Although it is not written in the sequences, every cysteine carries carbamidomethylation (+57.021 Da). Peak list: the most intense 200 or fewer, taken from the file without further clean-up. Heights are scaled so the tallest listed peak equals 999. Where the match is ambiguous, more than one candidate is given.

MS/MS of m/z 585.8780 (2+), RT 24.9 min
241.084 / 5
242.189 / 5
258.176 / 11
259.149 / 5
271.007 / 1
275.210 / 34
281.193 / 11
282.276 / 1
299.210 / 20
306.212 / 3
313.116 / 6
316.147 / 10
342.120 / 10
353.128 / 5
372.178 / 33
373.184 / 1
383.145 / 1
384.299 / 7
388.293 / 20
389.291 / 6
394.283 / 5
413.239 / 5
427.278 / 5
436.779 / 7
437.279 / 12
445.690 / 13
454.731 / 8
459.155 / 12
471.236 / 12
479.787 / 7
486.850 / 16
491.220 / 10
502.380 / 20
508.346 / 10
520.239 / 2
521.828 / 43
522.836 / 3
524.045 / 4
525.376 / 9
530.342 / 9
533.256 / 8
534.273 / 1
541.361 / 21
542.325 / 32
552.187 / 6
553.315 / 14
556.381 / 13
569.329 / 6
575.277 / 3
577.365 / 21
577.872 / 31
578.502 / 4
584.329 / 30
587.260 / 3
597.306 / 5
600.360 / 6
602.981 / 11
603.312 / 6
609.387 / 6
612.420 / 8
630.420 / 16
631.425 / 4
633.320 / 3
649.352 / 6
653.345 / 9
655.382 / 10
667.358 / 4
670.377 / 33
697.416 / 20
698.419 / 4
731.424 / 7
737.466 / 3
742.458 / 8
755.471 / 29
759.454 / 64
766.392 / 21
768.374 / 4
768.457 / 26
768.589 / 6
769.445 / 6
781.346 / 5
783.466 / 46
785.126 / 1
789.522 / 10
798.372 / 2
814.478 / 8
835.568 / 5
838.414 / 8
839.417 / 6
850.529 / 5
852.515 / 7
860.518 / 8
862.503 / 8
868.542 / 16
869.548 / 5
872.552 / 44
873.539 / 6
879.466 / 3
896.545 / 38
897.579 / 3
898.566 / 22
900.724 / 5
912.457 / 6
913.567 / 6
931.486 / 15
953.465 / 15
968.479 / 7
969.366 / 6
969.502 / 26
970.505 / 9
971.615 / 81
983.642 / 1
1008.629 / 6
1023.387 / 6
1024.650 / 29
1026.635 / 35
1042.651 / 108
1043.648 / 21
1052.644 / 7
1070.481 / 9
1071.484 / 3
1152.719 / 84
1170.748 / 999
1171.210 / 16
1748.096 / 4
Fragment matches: y2 +KK 275.210 | y3 +I 388.293 | y5 +EI 630.420 | y6 +E 759.454 | y7 +L 872.552 | y7(2+) 436.779 | y8 +V 971.615 | y9 +A 1042.651 | y9(2+) 521.828 | b3 +KAV 299.210 | b6 +LEE 670.377 | b7 +I 783.466 | b8 +I 896.545 | b9 +K 1024.650 | y5-H2O 612.420 | b3-H2O 281.193 | b4-H2O 394.283 | b6-NH3 653.345 | a7 755.471 | precursor-NH3(2+) 577.365 | precursor 1170.748 | int LEE 372.178 | int AVLE 413.239 | int LEE iso1 373.184 | y5 iso1 631.425 | y9 iso1 1043.648
Likeliest peptide: KAVLEEIIKK (confidence 0.99)
PTMs: none; Molecular formula: C54H99N13O15; Calculated mass: 1169.7384 Da; Error: +2.6 ppm; Cleavages seen: 9 of 9; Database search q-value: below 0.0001; Observed mass: 1169.741 Da; Order taken from the database: none

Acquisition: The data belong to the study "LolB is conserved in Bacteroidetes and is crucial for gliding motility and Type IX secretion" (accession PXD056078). Taxonomy: Flavobacterium johnsoniae. The proteins underwent trypsin digestion. Which instrument? timsTOF Pro.